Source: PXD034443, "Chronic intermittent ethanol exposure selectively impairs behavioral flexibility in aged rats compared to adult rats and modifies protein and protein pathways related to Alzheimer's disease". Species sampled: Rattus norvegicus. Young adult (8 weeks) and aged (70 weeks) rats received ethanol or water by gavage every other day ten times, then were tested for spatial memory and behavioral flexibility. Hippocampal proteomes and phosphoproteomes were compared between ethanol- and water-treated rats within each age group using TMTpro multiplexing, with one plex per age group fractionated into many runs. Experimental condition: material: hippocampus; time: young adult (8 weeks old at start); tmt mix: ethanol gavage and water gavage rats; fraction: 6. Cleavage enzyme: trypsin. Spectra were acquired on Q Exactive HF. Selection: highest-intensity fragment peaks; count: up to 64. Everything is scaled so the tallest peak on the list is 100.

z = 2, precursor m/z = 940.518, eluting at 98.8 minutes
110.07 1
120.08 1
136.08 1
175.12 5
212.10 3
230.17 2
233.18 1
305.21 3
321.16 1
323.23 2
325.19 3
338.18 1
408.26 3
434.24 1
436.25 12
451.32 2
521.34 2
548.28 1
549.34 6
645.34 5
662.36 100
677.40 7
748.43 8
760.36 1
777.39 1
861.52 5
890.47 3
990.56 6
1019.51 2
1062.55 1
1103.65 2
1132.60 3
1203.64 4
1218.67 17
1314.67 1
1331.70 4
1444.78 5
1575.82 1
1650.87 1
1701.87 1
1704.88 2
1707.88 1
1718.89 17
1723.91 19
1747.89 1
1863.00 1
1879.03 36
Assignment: (tmtpro)-MIQALELDPNLYR
Confidence in the match: 99%
Other possibilities: none close
Modifications: a TMTpro tag on the N-terminus | Intensity explained: 70% | Bonds covered: 10 of 12 | Source protein: Myosin heavy chain 14 (Myh14, A0A8I6A9A3) | Position in protein: 812-824 | Measured neutral mass: 1879.021 Da
Fragment matches: 662.36 = y5, 1218.67 = b8, 436.25 = b1, 748.43 = b4, 677.40 = b3, 549.34 = b2, 990.56 = b6, 175.12 = y1, 1444.78 = y12, 861.52 = b5, 645.34 = y5-NH3, 1203.64 = y10, 1331.70 = y11, 408.26 = a1, 305.21 = cleaved tag, 890.47 = y7, 212.10 = internal PN, 325.19 = internal PNL, 1132.60 = y9, 1103.65 = b7, 1019.51 = y8, 521.34 = a2, 777.39 = y6, 434.24 = y3-NH3, 136.08 = imm Y, 548.28 = y4-NH3, 1314.67 = y11-NH3, 338.18 = y2, 760.36 = y6-NH3, 321.16 = y2-NH3